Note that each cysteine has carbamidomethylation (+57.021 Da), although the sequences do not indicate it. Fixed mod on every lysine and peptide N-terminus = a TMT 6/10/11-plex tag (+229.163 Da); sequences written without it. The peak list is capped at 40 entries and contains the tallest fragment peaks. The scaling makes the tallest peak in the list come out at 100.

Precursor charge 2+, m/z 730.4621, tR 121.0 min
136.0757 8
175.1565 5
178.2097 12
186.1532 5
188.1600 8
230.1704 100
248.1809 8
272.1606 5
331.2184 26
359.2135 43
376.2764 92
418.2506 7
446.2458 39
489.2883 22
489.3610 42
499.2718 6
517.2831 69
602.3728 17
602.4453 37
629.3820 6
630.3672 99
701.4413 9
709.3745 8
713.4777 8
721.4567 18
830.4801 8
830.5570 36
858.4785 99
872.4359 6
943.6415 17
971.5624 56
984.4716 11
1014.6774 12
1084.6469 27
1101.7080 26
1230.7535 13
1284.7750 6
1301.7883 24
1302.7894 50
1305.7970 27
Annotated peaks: 376.2764 -> y(1) +K, 489.3610 -> y(2) +L, 602.4453 -> y(3) +L, 830.5570 -> y(5) +VE, 943.6415 -> y(6) +L, 1014.6774 -> y(7) +A, 1101.7080 -> y(8) +S, 359.2135 -> b(1) +Q(deam), 446.2458 -> b(2) +S, 517.2831 -> b(3) +A, 630.3672 -> b(4) +L, 858.4785 -> b(6) +VE, 971.5624 -> b(7) +L, 1084.6469 -> b(8) +L, 713.4777 -> y(4)-H2O, 499.2718 -> b(3)-H2O, 331.2184 -> a(1), 418.2506 -> a(2), 489.2883 -> a(3), 602.3728 -> a(4), 830.4801 -> a(6), 721.4567 -> parent-H2O^2+, 272.1606 -> internal SAL, 230.1704 -> cleaved tag
Candidates: {"Q(deam)SALVELLK": "99%"}
PTMs: deamidation on Q1
Error: +2.3 ppm
Matched intensity: 82%
Bonds covered: 7 of 8
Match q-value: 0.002
Source protein: Albumin (ALB, P49064)

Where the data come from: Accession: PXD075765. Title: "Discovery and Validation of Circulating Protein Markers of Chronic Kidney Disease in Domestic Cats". Sample: Felis catus. The study sought serum protein biomarkers for early detection of chronic kidney disease in domestic cats. Serum from cats with chronic kidney disease and healthy control cats was profiled by shotgun proteomics in two independent cohorts. Proteins were cut into peptides with trypsin. Measurements were performed with Orbitrap Fusion Lumos as the instrument.